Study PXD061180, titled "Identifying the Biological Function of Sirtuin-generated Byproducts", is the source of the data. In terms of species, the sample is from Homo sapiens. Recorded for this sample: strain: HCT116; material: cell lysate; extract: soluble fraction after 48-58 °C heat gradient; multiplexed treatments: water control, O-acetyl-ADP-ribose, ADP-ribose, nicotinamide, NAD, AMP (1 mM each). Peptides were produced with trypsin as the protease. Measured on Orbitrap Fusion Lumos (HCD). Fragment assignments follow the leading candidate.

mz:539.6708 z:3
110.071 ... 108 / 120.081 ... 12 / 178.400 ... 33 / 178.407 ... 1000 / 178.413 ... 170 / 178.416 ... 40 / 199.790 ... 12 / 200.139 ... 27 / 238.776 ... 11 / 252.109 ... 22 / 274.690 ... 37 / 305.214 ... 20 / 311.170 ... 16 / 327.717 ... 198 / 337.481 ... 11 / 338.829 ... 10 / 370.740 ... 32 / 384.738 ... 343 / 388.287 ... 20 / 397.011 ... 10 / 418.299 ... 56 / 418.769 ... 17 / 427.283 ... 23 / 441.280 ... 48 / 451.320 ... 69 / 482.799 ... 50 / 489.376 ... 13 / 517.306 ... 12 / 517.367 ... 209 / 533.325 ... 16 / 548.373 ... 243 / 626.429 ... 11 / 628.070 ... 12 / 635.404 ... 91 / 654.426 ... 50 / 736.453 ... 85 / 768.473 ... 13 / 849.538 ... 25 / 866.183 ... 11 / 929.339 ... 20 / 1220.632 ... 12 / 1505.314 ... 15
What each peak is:
y1 +K(+304.21)	451.32
y2 +P	548.37
y2²⁺	274.69
y3 +S	635.40
y4 +T	736.45
y5 +L	849.54
b1 +(+304.21)-L	418.30
b2 +V	517.37
b3 +H	654.43
b3²⁺	327.72
b4 +N	768.47
b4²⁺	384.74
b5²⁺ +L	441.28
b6-H2O²⁺	482.80
a2	489.38
a3	626.43
internal-HN	252.11
imm. H	110.07
cleaved tag	305.21
Peptide candidates:
1) (+304.21)-LVHNLTSPK(+304.21) | secure
Molecular formula: C61[13C]14H127N15[15N]4O19; Calculated mass: 1615.9907 Da; Cleavages seen: 8 of 8; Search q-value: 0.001; Protein: Intermembrane lipid transfer protein VPS13B (VPS13B, Q7Z7G8); Location: 3046-3054; Precursor neutral mass: 1615.991 Da